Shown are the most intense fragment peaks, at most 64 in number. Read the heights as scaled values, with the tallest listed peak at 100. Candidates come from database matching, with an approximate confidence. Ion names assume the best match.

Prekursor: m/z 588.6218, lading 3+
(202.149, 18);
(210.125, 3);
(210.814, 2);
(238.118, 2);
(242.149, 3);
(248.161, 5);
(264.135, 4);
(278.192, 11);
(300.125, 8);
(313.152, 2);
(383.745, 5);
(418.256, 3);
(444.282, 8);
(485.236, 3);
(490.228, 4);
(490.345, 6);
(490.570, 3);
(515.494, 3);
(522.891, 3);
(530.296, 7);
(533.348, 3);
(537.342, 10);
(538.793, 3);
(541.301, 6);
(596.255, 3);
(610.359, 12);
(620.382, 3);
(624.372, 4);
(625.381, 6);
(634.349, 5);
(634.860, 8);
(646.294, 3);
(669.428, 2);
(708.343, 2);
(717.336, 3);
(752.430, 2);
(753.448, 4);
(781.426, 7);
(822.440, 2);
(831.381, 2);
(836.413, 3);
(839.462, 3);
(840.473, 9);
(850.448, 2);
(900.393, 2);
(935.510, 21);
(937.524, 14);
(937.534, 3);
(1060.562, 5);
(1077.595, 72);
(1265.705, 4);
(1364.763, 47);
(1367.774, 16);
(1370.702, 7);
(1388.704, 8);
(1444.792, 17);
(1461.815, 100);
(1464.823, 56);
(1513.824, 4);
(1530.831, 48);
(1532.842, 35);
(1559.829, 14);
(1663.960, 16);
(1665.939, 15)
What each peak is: 444.28 is y4+ | 669.43 is y6+ +PK | 383.75 is y7++ +P | 646.29 is b6+ | 717.34 is b7+ +A | 831.38 is b8+ +N | 418.26 is y8-H3PO4++ | 900.39 is b9-H3PO4+
Suggested sequence: RVGM[Oxidation]ADANS[Phospho]PPKPLSK, probability 80%

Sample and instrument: The sample was sourced from Homo sapiens. Protein digestion was performed with trypsin. Recorded on Q Exactive HF-X. The software merged each recognised isotope cluster into one peak at charge 1.